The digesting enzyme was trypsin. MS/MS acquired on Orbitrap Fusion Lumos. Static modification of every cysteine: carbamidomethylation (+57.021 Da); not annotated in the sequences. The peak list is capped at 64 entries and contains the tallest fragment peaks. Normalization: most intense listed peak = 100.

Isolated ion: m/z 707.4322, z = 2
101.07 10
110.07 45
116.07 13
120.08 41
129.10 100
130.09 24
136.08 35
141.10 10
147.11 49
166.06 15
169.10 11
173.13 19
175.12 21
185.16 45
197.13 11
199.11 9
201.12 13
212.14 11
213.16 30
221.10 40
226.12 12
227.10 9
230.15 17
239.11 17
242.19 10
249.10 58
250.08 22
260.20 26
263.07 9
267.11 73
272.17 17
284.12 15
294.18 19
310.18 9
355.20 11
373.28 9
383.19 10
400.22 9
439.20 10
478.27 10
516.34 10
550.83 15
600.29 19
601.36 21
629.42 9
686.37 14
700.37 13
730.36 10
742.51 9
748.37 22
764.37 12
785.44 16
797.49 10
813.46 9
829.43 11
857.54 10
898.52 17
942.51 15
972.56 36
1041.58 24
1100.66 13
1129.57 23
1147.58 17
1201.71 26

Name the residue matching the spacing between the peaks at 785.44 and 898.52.
A residue mass of 113.08, that of leucine or isoleucine (L/I), matches the observed gap of 113.08.

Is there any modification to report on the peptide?
Yes, it bears methylation on E9.

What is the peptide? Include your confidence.
  VLTKDDIIE[Methyl]IIK [0.90]

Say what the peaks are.
129.10 -> y1-H2O, 130.09 -> y1-NH3, 147.11 -> y1, 185.16 -> a2, 213.16 -> b2, 242.19 -> y2-H2O, 260.20 -> y2, 373.28 -> y3, 478.27 -> y8-NH3 2+, 516.34 -> y4, 550.83 -> y9 2+, 601.36 -> y10 2+, 629.42 -> y5, 742.51 -> y6, 785.44 -> b7, 857.54 -> y7, 898.52 -> b8, 972.56 -> y8, 1041.58 -> b9, 1100.66 -> y9, 1201.71 -> y10